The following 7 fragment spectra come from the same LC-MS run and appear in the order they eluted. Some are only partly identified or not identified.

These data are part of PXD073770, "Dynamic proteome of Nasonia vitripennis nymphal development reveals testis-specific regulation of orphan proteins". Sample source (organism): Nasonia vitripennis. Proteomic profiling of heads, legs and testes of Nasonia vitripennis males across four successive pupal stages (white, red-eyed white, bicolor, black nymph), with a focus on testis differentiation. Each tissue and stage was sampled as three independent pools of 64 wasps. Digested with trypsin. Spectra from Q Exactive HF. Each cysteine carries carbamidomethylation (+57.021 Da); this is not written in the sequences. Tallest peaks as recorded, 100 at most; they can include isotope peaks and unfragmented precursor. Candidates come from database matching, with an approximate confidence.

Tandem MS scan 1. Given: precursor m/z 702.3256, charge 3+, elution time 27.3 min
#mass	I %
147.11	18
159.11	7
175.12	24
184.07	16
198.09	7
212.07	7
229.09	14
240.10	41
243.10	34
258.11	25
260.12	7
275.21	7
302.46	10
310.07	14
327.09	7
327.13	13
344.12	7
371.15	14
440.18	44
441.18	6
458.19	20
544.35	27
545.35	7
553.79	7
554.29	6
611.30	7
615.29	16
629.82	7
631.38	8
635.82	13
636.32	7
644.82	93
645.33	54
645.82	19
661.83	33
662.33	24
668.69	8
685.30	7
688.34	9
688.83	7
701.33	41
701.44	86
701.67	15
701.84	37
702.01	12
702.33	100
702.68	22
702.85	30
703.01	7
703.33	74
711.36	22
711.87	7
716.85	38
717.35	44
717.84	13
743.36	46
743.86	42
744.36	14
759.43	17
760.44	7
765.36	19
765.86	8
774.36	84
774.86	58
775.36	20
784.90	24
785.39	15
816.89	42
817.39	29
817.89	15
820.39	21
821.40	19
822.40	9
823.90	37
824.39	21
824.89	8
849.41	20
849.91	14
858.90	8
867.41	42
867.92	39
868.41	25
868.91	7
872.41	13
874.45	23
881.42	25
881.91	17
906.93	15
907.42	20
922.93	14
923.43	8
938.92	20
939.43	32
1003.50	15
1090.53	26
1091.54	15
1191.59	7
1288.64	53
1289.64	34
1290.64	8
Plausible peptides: no confident match

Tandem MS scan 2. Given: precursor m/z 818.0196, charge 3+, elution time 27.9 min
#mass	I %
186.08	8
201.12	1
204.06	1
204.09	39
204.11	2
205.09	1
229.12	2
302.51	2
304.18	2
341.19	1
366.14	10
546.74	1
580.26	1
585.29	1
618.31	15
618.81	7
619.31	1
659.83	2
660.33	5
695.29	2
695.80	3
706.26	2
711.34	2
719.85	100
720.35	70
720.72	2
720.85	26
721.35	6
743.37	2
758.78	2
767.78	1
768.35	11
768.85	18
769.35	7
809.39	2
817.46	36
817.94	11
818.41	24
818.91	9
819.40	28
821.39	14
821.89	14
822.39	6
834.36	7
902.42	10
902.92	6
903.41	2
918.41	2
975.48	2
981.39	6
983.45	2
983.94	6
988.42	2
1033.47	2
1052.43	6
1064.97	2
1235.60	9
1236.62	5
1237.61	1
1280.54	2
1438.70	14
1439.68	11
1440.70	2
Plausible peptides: unassigned

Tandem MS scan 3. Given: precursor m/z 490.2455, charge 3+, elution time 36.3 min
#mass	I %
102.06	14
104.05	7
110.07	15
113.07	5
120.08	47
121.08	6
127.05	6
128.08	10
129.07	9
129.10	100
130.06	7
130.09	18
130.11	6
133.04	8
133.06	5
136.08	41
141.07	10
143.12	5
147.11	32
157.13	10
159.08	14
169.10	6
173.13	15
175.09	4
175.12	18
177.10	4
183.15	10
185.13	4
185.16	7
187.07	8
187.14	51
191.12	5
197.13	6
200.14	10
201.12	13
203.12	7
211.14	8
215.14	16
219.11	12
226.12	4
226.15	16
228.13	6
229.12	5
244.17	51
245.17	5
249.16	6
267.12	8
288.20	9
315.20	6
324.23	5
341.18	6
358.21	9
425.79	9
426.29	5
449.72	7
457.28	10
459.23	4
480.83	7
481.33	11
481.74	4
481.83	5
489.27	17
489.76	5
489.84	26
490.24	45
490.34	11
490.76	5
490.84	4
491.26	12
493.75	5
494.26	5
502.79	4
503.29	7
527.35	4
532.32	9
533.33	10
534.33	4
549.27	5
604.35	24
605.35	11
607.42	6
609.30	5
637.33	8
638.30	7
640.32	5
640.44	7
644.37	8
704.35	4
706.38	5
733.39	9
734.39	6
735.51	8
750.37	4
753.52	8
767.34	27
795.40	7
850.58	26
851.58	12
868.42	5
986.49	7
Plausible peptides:
* AKAFGCTEFVNPK (confidence 0.98)
Modified residues: only the fixed ones; Intensity explained: 37%; Bonds covered: 7 of 12; From protein: S-(hydroxymethyl)glutathione dehydrogenase (100118368, A0A7M7H841)
Assignments: imm E (102.06), imm F (120.08), imm F 13C (121.08), y1-H2O (129.10), y1-NH3 (130.09), y1-H2O 13C (130.11), imm C(cam) (133.04), y1 (147.11), b2 (200.14), y2-H2O (226.15), y2 (244.17), y2 13C (245.17), y3-NH3 (341.18), y3 (358.21), y4 (457.28), parent^3 (490.24), y5 (604.35), y5 13C (605.35), y6 (733.39), y6 13C (734.39)

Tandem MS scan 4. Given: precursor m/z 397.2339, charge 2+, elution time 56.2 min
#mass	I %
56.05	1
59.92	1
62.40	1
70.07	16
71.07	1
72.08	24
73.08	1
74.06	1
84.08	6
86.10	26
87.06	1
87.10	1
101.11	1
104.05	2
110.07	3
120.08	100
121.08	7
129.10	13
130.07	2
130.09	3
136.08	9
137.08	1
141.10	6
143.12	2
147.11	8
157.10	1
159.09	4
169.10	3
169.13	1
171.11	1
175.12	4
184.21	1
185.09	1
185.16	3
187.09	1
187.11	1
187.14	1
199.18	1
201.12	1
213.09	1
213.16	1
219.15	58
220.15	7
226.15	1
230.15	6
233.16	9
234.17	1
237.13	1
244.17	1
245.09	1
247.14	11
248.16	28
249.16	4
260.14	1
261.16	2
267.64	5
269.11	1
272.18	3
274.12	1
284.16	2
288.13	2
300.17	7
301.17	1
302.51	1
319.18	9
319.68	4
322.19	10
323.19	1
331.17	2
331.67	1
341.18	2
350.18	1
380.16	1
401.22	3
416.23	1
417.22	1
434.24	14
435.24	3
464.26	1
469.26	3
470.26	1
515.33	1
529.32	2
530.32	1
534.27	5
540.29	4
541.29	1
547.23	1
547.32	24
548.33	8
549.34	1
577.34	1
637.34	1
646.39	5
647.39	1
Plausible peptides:
* FVKASNK (confidence 0.60)
Assignments: imm V (72.08), imm V 13C (73.08), imm K-NH3 (84.08), imm N (87.06), imm K (101.11), imm F (120.08), imm F 13C (121.08), y1-H2O (129.10), y1-NH3 (130.09), y1 (147.11), a2 (219.15), a2 13C (220.15), b2 (247.14), y2 (261.16), y3-NH3 (331.17), y4-H2O (401.22), y5-H2O (529.32), y5-H2O 13C (530.32), y5 (547.32), y5 13C (548.33), y6 (646.39)

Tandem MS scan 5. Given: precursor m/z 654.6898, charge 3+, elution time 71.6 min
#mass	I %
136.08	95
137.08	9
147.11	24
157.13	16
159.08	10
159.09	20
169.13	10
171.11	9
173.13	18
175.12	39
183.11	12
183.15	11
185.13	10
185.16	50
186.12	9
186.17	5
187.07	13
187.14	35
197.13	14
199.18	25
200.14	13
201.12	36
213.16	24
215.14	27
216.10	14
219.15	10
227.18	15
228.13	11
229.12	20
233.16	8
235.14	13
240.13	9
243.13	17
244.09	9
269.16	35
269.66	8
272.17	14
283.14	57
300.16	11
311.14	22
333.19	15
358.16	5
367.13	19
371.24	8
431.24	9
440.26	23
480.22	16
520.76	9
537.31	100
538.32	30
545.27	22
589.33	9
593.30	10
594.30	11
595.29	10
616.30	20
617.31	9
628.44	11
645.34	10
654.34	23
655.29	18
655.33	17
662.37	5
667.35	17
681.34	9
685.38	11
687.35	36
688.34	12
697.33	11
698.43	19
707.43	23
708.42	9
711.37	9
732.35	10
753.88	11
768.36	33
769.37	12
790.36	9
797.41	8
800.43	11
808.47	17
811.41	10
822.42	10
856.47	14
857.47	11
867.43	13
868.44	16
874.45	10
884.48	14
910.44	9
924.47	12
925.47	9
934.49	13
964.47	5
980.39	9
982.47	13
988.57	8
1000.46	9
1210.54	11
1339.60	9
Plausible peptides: no confident match

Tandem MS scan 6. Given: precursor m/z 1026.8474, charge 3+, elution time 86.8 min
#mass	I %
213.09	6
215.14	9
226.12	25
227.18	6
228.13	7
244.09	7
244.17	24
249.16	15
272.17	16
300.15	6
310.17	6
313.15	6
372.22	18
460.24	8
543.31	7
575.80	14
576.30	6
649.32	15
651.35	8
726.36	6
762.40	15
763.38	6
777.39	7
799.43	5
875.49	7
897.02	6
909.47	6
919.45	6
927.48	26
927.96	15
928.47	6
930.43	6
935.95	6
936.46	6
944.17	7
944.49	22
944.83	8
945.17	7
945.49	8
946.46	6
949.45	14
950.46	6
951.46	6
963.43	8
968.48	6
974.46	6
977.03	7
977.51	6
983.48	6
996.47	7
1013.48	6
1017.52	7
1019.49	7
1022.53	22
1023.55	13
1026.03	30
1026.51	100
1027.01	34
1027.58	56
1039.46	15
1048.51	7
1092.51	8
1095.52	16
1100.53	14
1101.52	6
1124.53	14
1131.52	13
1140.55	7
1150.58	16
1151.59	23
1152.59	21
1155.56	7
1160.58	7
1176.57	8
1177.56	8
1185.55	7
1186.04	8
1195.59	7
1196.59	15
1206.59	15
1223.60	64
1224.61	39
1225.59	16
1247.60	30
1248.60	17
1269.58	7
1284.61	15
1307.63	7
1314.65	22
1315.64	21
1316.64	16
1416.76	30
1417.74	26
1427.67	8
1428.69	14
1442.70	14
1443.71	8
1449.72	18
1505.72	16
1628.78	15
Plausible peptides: none found

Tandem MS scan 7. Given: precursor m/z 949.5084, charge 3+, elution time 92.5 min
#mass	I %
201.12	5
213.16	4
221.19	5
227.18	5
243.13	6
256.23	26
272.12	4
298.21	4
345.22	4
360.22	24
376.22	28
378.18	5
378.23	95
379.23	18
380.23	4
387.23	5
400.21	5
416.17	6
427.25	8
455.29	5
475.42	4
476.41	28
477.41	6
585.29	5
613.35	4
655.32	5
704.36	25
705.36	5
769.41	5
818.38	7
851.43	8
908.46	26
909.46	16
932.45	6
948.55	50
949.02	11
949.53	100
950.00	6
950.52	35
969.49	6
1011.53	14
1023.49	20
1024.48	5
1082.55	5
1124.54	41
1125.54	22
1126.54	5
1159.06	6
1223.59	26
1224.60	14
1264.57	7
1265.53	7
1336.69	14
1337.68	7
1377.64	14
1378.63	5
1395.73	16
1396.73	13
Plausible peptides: none found